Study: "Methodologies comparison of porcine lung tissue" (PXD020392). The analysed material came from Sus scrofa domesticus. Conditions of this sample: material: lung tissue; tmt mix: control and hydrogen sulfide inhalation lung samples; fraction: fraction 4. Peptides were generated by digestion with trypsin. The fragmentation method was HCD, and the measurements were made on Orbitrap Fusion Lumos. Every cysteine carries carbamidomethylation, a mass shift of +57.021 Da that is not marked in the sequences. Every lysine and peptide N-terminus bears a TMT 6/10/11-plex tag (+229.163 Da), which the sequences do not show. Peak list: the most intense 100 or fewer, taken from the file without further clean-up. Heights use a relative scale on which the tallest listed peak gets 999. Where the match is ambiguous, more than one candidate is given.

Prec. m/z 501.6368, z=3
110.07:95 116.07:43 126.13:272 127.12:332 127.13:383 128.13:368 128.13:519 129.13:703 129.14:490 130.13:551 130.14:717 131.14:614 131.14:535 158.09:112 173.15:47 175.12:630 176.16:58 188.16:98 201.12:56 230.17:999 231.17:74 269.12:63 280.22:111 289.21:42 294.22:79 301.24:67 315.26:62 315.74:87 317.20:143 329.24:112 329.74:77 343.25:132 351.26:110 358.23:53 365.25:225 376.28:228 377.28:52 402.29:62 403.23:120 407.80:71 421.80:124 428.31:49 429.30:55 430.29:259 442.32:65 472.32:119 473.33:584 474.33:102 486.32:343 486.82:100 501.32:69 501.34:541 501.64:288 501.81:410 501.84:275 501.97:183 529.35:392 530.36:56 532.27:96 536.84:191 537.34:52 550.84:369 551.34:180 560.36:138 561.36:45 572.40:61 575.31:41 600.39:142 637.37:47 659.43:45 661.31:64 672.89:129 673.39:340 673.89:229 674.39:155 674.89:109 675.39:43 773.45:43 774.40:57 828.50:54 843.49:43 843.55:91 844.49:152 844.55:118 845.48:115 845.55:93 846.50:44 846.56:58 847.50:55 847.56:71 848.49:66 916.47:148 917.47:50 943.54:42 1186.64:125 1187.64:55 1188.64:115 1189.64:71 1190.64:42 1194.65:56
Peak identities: 175.12 y1; 403.23 y3; 532.27 y4; 661.31 y5; 774.40 y6; 916.47 y8; 294.22 b1²⁺; 329.74 b2²⁺; 365.25 b3²⁺; 421.80 b4²⁺; 486.32 b5²⁺; 550.84 b6²⁺; 158.09 y1-NH3; 501.64 precursor³⁺; 230.17 cleaved tag; 126.13 reporter; 127.12 reporter; 127.13 reporter; 128.13 reporter; 128.13 reporter; 129.13 reporter; 129.14 reporter; 130.13 reporter; 130.14 reporter; 131.14 reporter; 131.14 reporter; 231.17 cleaved tag iso1; 486.82 b5²⁺ iso1; 501.97 precursor³⁺ iso1; 551.34 b6²⁺ iso1; 917.47 y8 iso1
Peptide matches:
* KAALEEVER (99%)
Theoretical neutral mass: 1501.8870 Da
Precursor error: +1.1 ppm
Intensity explained: 55%
Bonds covered: 7 of 8
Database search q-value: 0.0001
Measured neutral mass: 1501.889 Da
Stretches of unproven order: V7-E8
Looks chimeric with: VVTALDR, 2+, precursor 501.81. Ions: 428.31 b2; 529.35 b3; 575.31 y5; 600.39 b4; 828.50 b6